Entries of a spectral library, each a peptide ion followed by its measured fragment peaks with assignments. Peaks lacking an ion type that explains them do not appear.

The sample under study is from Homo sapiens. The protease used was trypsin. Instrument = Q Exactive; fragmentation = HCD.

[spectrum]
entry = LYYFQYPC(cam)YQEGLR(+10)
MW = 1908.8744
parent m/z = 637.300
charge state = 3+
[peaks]
• 101.071  12 imm Q
• 120.081  25 imm F
• 133.043  4 imm C(cam)
• 136.075  100 imm Y
• 167.117  4 y1-H2O
• 185.127  10 y1
• 230.097  5 internal PC(cam)-CO
• 249.158  20 a2
• 258.090  12 internal PC(cam)
• 276.133  5 internal FQ
• 277.154  19 b2
• 283.143  10 internal YF-CO
• 311.136  5 internal YF
• 355.232  12 y3
• 439.196  6 internal YFQ
• 440.216  14 b3
• 484.274  11 y4
• 612.330  14 y5
• 775.392  20 y6
• 935.423  11 y7
• 1032.474  20 y8
How sure: confident, 99%

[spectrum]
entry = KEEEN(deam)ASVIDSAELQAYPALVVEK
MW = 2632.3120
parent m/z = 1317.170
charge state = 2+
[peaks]
• 101.071  5 imm Q
• 102.055  3 imm E
• 129.102  30 y1-H2O
• 130.086  6 y1-NH3
• 136.076  5 imm Y
• 141.102  11 internal PA-CO
• 147.112  16 y1
• 169.097  29 internal PA
• 185.127  3 internal AL
• 200.102  4 internal QA
• 201.123  4 internal ID-CO
• 229.116  4 internal ID
• 240.134  14 b2-H2O
• 242.149  5 internal LQ
• 258.144  26 b2
• 276.154  21 y2
• 282.180  38 internal PAL
• 375.223  42 y3
• 381.249  34 internal PALV
• 387.186  5 b3
• 474.291  35 y4
• 480.316  13 internal PALVV
• 498.221  5 b4-H2O
• 516.227  13 b4
• 587.374  18 y5
• 609.358  10 internal PALVVE
• 613.242  19 b5-H2O
• 631.252  31 b5
• 684.283  5 b6-H2O
• 755.464  100 y7
• 771.314  4 b7-H2O
• 789.323  12 b7
• 858.398  11 b16++
• 870.374  5 b8-H2O
• 888.393  27 b8
• 989.555  16 y9
• 1001.474  21 b9
• 1230.707  9 y11
• 1274.569  4 b12
• 1308.642  4 parent-NH3++
• 1516.692  5 b14
How sure: confident, 98%